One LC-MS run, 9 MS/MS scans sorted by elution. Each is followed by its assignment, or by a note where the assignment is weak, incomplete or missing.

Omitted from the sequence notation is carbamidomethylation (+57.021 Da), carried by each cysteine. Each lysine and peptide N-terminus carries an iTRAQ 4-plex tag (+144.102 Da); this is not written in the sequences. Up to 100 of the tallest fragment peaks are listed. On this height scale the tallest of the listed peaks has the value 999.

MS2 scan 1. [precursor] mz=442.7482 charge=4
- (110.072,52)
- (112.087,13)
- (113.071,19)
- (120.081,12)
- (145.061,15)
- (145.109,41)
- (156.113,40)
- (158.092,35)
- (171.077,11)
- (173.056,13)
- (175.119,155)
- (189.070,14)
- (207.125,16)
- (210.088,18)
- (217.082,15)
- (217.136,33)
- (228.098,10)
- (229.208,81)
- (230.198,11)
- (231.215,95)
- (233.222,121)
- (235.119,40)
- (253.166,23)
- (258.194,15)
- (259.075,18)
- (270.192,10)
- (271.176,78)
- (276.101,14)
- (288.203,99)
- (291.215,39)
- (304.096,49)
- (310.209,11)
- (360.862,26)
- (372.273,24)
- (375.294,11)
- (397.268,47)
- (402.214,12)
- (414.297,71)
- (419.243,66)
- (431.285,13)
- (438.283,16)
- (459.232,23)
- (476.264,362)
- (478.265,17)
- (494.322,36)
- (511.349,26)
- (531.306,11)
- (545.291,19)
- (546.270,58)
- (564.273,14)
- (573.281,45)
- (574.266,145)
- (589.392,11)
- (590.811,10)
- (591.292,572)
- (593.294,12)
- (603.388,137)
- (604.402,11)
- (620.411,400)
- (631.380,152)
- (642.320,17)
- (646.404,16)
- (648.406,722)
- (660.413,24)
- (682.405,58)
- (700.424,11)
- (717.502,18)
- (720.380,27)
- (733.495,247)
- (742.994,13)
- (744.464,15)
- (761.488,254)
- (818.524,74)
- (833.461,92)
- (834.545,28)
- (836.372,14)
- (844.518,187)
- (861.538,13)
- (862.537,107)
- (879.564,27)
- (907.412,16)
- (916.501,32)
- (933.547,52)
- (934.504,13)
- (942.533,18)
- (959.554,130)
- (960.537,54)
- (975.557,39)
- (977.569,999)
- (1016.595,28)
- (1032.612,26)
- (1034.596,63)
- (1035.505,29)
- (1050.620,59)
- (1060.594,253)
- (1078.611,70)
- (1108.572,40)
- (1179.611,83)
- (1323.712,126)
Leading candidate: LRPHLTDTVN[Deamidated]GMIR
Reliability: 0.99
Mods: deamidation on N10; Mass error: +3.0 ppm; Backbone bonds with an ion: 13 of 13; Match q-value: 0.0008; Precursor neutral mass: 1766.964 Da; Stretches of unproven order: none
Peak annotations: 175.12: y1 | 288.20: y2 | 419.24: y3 | 476.26: y4 | 591.29: y5 | 258.19: b1 | 414.30: b2 | 511.35: b3 | 648.41: b4 | 761.49: b5 | 862.54: b6 | 977.57: b7 | 1078.61: b8 | 158.09: y1-NH3 | 270.19: y2-H2O | 271.18: y2-NH3 | 402.21: y3-NH3 | 574.27: y5-NH3 | 397.27: b2-NH3 | 494.32: b3-NH3 | 631.38: b4-NH3 | 744.46: b5-NH3 | 959.55: b7-H2O | 960.54: b7-NH3 | 1060.59: b8-H2O | 230.20: a1 | 620.41: a4 | 733.50: a5 | 834.55: a6 | 1050.62: a8 | 145.06: int N[Deamidated]G-CO | 173.06: int N[Deamidated]G | 189.07: int GM | 207.13: int PH-CO | 217.08: int TD | 235.12: int PH | 304.10: int N[Deamidated]GM | 110.07: immonium H | 112.09: immonium R-NH3 | 145.11: whole tag

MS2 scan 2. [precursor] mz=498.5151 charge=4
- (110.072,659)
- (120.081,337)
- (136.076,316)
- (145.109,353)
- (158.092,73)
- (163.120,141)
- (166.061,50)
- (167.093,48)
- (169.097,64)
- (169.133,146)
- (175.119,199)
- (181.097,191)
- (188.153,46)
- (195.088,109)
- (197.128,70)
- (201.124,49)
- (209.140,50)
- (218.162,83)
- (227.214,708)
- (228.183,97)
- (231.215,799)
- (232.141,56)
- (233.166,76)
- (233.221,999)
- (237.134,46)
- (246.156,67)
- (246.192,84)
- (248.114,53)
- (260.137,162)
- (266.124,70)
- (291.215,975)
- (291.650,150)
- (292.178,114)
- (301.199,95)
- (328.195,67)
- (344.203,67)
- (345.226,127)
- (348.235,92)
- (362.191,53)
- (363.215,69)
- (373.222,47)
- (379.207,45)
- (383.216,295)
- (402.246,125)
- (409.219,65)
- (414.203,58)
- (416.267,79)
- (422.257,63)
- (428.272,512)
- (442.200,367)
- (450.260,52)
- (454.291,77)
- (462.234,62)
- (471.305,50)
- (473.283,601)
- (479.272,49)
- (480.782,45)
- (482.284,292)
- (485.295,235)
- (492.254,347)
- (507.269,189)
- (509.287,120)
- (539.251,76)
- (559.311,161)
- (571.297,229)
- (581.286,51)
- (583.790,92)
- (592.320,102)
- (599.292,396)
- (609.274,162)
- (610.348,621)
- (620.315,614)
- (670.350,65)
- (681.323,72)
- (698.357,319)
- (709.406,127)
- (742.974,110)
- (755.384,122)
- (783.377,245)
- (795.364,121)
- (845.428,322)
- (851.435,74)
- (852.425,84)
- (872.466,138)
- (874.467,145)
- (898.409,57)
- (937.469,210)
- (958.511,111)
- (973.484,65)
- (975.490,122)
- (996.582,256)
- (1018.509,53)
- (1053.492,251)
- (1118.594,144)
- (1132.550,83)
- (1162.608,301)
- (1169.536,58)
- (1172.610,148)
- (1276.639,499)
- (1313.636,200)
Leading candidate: THVPVFISDNMVGHK plus a sodium ion in place of a proton (+21.982 Da), site not determined
Reliability: 0.90
Precursor neutral mass: 1990.031 Da
Peak annotations: 291.22: y1 | 428.27: y2 | 485.30: y3 | 1053.49: y8 | 583.79: y9²⁺ | 1313.64: y10 | 755.38: y12²⁺ | 246.16: b1 | 383.22: b2 | 482.28: b3 | 1162.61: b9 | 1276.64: b10 | 218.16: a1 | 454.29: a3 | 681.32: int PVFISD[Cation:Na] | 110.07: immonium H | 120.08: immonium F | 145.11: whole tag

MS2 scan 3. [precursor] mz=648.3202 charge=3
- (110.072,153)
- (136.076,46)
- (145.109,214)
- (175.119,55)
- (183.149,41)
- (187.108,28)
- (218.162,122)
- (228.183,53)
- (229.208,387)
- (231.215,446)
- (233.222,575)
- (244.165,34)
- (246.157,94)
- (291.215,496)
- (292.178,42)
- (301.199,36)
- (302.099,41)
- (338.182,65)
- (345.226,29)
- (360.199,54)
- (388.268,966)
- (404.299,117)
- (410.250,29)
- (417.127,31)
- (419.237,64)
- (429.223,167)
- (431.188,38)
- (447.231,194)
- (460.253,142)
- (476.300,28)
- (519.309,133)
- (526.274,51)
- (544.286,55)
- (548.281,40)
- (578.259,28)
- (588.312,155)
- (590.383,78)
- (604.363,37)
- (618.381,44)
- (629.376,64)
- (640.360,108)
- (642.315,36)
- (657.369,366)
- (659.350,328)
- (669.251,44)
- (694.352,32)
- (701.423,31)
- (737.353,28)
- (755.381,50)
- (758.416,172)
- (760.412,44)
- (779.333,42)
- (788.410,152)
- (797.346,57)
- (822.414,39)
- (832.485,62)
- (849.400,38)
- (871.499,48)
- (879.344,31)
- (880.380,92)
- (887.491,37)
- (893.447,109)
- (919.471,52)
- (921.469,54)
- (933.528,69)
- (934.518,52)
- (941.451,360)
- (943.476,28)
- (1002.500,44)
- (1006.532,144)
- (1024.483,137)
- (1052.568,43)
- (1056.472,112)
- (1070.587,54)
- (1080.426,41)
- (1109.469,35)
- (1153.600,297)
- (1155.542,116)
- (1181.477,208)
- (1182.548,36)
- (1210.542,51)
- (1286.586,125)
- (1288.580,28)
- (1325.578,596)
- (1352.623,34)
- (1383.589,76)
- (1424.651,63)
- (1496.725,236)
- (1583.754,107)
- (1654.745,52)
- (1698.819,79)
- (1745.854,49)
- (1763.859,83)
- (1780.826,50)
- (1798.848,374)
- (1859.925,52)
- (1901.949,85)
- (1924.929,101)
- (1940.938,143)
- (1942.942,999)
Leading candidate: TNSPIMVDGEDVMPK with a sodium ion in place of a proton (+21.982 Da) (unlocalised)
Reliability: 0.90
Precursor neutral mass: 1941.939 Da
Peak annotations: 291.22: y1 | 388.27: y2 | 519.31: y3 | 618.38: y4 | 941.45: y7 | 1056.47: y8 | 1155.54: y9 | 1286.59: y10 | 1496.73: y12 | 1583.75: y13 | 849.40: y14²⁺ | 246.16: b1 | 360.20: b2 | 447.23: b3 | 544.29: b4 | 657.37: b5 | 788.41: b6 | 1002.50: b8 | 1210.54: b10 | 1325.58: b11 | 1424.65: b12 | 429.22: b3-H2O | 526.27: b4-H2O | 218.16: a1 | 419.24: a3 | 629.38: a5 | 760.41: a6 | 1182.55: a10 | 642.32: precursor-H2O³⁺ | 1942.94: precursor | 145.11: whole tag

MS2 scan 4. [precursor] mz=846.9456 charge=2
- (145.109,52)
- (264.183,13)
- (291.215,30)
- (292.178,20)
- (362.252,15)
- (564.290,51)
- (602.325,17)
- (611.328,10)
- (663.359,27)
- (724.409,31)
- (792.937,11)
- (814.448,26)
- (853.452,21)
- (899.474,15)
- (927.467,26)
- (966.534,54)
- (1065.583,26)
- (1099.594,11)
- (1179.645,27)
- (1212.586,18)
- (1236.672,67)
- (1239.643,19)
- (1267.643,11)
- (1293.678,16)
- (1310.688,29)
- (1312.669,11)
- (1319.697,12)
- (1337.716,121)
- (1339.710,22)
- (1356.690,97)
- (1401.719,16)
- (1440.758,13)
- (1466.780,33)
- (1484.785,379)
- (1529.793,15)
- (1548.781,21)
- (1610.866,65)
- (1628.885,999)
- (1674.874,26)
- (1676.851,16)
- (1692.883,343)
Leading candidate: FTGNVLEISGM[Oxidation]AK with a sodium ion in place of a proton (+21.982 Da); the site is not settled
Reliability: 0.40
Precursor neutral mass: 1691.877 Da
Peak annotations: 291.22: y1 | 362.25: y2 | 1401.72: y12 | 292.18: b1 | 564.29: b4 | 663.36: b5 | 927.47: b7 | 853.45: y7-CH4SO | 966.53: y8-CH4SO | 1179.65: y10-CH4SO | 1236.67: y11-CH4SO | 1337.72: y12-CH4SO | 1267.64: b11-CH4SO | 264.18: a1 | 899.47: a7 | 1692.88: precursor | 145.11: whole tag

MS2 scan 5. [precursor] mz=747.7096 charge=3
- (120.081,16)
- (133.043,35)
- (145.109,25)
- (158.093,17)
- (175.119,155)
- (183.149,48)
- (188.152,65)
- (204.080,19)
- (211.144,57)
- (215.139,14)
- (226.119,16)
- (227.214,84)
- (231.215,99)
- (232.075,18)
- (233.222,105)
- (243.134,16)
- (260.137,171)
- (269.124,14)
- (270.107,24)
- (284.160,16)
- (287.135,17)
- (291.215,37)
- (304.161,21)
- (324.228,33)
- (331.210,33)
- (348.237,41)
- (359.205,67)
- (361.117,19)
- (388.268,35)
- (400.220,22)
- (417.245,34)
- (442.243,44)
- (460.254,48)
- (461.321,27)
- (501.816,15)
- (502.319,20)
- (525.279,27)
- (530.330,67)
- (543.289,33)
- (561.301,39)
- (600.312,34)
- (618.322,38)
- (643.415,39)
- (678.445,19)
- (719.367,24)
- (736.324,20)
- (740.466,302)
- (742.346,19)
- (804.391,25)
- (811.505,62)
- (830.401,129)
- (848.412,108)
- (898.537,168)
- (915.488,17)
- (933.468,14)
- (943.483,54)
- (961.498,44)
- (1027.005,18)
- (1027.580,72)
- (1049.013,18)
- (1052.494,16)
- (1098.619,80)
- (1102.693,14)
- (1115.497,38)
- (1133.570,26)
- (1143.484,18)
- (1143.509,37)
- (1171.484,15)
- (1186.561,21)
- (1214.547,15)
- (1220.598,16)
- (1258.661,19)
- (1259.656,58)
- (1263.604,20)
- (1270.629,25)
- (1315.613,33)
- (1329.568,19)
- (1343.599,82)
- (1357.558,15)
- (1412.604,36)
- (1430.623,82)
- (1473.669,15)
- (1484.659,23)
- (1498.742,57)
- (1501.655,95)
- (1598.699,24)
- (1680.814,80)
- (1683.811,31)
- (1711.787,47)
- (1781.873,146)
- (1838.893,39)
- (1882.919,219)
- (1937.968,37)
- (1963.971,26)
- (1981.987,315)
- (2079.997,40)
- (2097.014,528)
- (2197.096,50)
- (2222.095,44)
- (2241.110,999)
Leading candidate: DVTTGETLCAESAPIILER and a sodium ion in place of a proton (+21.982 Da), position not fixed by the fragments
Reliability: 0.90
Precursor neutral mass: 2240.107 Da
Peak annotations: 175.12: y1 | 304.16: y2 | 417.25: y3 | 530.33: y4 | 643.42: y5 | 740.47: y6 | 811.51: y7 | 898.54: y8 | 1027.58: y9 | 1098.62: y10 | 1680.81: y15 | 1781.87: y16 | 1882.92: y17 | 1981.99: y18 | 260.14: b1 | 359.21: b2 | 460.25: b3 | 561.30: b4 | 618.32: b5 | 1143.51: b9 | 1214.55: b10 | 1343.60: b11 | 1430.62: b12 | 1501.66: b13 | 1598.70: b14 | 1711.79: b15 | 1937.97: b17 | 158.09: y1-NH3 | 287.14: y2-NH3 | 400.22: y3-NH3 | 1963.97: y18-H2O | 442.24: b3-H2O | 543.29: b4-H2O | 600.31: b5-H2O | 1412.60: b12-H2O | 331.21: a2 | 1473.67: a13 | 1683.81: a15 | 2241.11: precursor | 183.15: int PI-CO | 204.08: int CA-CO | 211.14: int PI | 215.14: int TL | 232.08: int CA | 243.13: int LE | 324.23: int PII | 361.12: int CAE | 133.04: immonium C(cam) | 145.11: whole tag

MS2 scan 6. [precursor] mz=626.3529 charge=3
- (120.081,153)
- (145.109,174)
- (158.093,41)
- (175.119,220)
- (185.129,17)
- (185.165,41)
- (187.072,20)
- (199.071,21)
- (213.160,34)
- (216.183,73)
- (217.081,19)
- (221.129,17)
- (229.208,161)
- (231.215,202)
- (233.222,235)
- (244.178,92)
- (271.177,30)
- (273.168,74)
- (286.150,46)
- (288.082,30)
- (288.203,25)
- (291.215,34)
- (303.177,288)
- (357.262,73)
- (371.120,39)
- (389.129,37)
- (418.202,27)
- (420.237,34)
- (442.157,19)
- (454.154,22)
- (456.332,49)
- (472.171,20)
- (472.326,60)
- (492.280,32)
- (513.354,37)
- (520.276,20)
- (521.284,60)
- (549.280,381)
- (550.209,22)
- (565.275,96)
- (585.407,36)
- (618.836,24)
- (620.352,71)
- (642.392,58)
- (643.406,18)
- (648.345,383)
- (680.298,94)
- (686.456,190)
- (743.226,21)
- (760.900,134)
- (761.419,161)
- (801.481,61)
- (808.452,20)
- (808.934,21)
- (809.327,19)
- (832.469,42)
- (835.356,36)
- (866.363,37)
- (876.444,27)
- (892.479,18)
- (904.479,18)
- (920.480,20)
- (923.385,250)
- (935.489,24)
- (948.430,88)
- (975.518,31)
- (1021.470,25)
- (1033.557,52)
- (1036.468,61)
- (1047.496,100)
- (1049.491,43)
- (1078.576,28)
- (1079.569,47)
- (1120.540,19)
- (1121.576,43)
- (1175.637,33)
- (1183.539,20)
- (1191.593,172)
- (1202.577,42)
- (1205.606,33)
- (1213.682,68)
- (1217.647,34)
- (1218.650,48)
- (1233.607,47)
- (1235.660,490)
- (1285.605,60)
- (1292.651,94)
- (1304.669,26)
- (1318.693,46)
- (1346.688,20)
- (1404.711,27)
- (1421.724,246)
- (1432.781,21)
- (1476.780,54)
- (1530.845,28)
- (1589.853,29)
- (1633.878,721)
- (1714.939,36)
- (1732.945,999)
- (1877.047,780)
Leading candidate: VLVGEPSVEDTIAILR with a sodium ion in place of a proton (+21.982 Da); the site is not settled
Reliability: 0.90
Precursor neutral mass: 1876.037 Da
Peak annotations: 175.12: y1 | 288.20: y2 | 472.33: y4 | 585.41: y5 | 686.46: y6 | 801.48: y7 | 1213.68: y11 | 1421.72: y13 | 760.90: y14²⁺ | 1633.88: y15 | 244.18: b1 | 357.26: b2 | 456.33: b3 | 513.35: b4 | 1191.59: b10 | 1292.65: b11 | 1476.78: b13 | 1589.85: b14 | 158.09: y1-NH3 | 271.18: y2-NH3 | 1346.69: y12-H2O | 1404.71: y13-NH3 | 808.93: y15-NH3²⁺ | 216.18: a1 | 620.35: precursor-H2O³⁺ | 1877.05: precursor | 145.11: whole tag

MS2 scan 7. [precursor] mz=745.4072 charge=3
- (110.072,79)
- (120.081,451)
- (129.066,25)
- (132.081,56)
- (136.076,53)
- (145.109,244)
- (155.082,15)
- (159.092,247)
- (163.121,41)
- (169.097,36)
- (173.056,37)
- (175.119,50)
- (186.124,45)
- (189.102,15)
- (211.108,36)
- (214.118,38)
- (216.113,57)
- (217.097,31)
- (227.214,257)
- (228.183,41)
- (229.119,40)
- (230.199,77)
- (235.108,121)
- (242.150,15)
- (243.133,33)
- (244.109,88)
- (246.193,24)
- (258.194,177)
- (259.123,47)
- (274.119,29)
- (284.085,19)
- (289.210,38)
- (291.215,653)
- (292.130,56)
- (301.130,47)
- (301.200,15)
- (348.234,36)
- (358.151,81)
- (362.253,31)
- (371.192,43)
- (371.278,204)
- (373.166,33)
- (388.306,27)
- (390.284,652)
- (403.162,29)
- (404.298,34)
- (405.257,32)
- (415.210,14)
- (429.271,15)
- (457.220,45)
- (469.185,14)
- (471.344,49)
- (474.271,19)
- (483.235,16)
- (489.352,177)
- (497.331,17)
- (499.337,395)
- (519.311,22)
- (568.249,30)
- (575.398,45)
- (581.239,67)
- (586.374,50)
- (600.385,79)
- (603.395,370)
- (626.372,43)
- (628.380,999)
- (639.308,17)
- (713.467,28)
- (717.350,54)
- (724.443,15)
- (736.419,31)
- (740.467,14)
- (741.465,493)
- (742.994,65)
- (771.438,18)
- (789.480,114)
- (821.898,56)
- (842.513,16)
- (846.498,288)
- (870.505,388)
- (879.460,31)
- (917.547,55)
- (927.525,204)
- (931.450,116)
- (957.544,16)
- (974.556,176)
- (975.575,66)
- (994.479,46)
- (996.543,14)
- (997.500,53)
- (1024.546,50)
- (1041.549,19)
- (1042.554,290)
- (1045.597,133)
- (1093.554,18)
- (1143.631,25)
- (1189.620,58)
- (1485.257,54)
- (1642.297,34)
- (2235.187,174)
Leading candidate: IIQELEGN[Deamidated]FAGAGWNVVK
Reliability: 0.90
Mods: deamidation on N8; Mass error: +0.5 ppm; Backbone bonds with an ion: 16 of 17; Precursor neutral mass: 2233.200 Da; Stretches of unproven order: G11-A12
Peak annotations: 291.22: y1 | 390.28: y2 | 489.35: y3 | 603.40: y4 | 789.48: y5 | 846.50: y6 | 974.56: y8 | 1045.60: y9 | 258.19: b1 | 371.28: b2 | 499.34: b3 | 628.38: b4 | 741.47: b5 | 870.51: b6 | 927.53: b7 | 1042.55: b8 | 1189.62: b9 | 586.37: y4-NH3 | 724.44: b5-NH3 | 1024.55: b8-H2O | 230.20: a1 | 471.34: a3 | 600.39: a4 | 713.47: a5 | 842.51: a6 | 129.07: int AG | 173.06: int GN[Deamidated] | 186.12: int NV-CO | 214.12: int NV | 216.11: int GW-CO | 242.15: int IQ | 243.13: int EL | 244.11: int GW | 301.13: int WN | 358.15: int GWN | 371.19: int IQE | 457.22: int GWNV | 120.08: immonium F | 159.09: immonium W | 145.11: whole tag

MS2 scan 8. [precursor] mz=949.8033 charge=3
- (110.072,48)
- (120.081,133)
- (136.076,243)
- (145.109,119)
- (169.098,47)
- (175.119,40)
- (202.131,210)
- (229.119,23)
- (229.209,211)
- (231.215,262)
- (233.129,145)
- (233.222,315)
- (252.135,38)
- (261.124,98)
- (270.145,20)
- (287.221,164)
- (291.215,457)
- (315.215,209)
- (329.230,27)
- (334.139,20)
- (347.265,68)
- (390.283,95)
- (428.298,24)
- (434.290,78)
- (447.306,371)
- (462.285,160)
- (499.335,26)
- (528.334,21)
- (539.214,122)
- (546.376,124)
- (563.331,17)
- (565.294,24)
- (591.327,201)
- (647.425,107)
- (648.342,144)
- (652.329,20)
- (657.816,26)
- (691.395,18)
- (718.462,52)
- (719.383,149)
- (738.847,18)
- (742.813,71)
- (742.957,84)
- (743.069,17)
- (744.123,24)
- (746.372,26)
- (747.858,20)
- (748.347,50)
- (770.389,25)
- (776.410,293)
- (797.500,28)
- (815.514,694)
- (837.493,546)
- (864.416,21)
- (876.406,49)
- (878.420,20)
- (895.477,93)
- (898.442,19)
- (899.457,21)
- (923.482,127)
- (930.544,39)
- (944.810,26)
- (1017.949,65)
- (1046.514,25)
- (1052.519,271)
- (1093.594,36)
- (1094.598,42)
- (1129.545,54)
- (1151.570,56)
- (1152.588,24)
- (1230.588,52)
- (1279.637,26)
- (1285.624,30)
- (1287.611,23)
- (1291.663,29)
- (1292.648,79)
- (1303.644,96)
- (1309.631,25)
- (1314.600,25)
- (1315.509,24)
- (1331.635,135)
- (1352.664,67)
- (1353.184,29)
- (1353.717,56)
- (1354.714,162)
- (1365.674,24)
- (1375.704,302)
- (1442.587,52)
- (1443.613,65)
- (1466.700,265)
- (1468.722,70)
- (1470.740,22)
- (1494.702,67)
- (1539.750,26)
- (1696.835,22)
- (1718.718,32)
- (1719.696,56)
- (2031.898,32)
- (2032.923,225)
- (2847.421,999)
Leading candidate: no confident match
Precursor neutral mass: 2846.388 Da

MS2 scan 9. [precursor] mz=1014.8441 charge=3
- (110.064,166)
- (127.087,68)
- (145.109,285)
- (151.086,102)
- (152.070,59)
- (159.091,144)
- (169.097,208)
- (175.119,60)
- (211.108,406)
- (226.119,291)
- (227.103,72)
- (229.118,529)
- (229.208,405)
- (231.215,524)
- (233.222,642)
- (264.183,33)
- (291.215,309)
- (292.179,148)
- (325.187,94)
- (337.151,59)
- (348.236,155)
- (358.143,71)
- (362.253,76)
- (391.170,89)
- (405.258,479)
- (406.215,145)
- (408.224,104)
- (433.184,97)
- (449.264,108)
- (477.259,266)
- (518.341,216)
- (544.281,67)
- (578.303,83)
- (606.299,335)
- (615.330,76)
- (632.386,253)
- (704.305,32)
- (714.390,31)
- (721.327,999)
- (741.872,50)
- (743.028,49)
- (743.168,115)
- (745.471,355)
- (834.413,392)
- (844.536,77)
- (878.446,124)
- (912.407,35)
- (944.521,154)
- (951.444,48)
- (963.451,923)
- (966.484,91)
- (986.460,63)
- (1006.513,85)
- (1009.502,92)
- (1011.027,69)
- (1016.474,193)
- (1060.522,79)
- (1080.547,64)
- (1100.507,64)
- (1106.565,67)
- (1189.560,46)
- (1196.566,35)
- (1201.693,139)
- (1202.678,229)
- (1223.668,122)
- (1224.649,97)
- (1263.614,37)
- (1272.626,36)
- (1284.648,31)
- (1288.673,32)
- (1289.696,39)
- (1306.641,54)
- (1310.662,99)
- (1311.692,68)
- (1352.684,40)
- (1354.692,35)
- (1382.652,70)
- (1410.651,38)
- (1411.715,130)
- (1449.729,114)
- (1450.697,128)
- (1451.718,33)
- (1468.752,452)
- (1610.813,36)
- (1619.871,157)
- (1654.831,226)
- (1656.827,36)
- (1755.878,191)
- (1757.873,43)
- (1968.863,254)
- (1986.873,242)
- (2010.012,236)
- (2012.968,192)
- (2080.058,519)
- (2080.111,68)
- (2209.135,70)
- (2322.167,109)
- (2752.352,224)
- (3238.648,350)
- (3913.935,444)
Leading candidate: FNAEDIEPQVTWGTSPEMVLNIGGK, carrying a sodium ion in place of a proton (+21.982 Da) at an undetermined site
Reliability: 0.90
Precursor neutral mass: 3041.510 Da
Peak annotations: 291.22: y1 | 348.24: y2 | 405.26: y3 | 518.34: y4 | 632.39: y5 | 745.47: y6 | 844.54: y7 | 1223.67: y10 | 1310.66: y11 | 1411.72: y12 | 1468.75: y13 | 1654.83: y14 | 1755.88: y15 | 878.45: y15²⁺ | 2080.06: y18 | 2209.14: y19 | 2322.17: y20 | 292.18: b1 | 406.22: b2 | 477.26: b3 | 606.30: b4 | 721.33: b5 | 834.41: b6 | 963.45: b7 | 1060.52: b8 | 1451.72: y13-NH3 | 704.31: b5-NH3 | 264.18: a1 | 449.26: a3 | 578.30: a4 | 226.12: int PQ | 227.10: int EP | 229.12: int DI | 325.19: int PQV | 159.09: immonium W | 145.11: whole tag

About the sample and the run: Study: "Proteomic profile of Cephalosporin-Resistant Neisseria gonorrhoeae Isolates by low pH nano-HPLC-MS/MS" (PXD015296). Species: Neisseria gonorrhoeae. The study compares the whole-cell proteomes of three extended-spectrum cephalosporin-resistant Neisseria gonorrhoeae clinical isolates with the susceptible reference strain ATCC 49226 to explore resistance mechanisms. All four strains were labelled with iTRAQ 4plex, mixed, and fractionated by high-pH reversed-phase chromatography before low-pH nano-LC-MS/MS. The sample: material: cells; medium: GC agar; time: 20 h growth; extract: whole-cell lysate, tryptic peptides; itraq channels: reference strain ATCC 49226 (114) and three cephalosporin-resistant clinical isolates (115, 116, 117). The peptides come from proteins digested with trypsin. Measurements were performed with Q Exactive as the instrument.